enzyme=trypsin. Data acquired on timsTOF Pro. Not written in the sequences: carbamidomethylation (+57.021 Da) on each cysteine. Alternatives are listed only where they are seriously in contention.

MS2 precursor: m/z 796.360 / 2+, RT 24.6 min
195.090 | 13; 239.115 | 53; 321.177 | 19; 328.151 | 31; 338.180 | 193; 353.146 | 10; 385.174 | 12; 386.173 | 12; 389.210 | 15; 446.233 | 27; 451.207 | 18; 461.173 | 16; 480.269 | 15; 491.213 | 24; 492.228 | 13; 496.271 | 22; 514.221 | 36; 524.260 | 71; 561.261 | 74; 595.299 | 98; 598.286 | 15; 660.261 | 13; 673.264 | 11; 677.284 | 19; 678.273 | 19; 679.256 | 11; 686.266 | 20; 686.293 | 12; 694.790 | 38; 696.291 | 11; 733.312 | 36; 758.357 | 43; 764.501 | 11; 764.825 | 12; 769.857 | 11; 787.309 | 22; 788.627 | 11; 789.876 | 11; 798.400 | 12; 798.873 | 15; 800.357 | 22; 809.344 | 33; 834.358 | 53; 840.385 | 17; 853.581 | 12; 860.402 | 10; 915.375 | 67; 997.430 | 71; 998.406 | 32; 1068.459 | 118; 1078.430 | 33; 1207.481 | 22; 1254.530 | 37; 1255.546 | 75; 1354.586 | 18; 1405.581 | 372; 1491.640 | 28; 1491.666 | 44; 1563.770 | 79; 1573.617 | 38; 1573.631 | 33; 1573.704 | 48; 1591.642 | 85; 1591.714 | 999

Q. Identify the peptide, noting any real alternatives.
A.
1) THVWAYTGDDEAAR	99%

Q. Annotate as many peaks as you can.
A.
ion	m/z
b2	239.115
b3	338.180
y4	446.233
b4	524.260
y5	561.261
b5	595.299
y7	733.312
b6	758.357
y8	834.358
y9	997.430
y10	1068.459
y11	1254.530
p	1591.714

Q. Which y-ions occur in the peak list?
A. y4, y5, y7, y8, y9, y10 and y11.

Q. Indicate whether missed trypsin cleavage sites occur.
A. It has none.